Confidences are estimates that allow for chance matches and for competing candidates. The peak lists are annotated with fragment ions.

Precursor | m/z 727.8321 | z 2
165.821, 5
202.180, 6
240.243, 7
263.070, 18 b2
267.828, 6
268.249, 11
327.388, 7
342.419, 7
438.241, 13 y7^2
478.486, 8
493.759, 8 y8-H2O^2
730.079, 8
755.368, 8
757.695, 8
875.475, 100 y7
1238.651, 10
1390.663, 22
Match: M[Oxidation]DSTEPPYSQKR
Confidence: 60%
Precursor neutral mass: 1453.650 Da

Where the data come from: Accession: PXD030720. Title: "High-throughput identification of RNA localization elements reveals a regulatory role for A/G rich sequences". The biological source of the sample is Mus musculus. Recorded for this sample: material: RNA pull-down eluate from differentiated neuronal cell lysate; extract: desthiobiotinylated RNA affinity purification. The sample was digested using trypsin. Acquired on Q Exactive HF. Peaks come from MaxQuant's processed lists, in which most multiply charged fragments are given as 1+.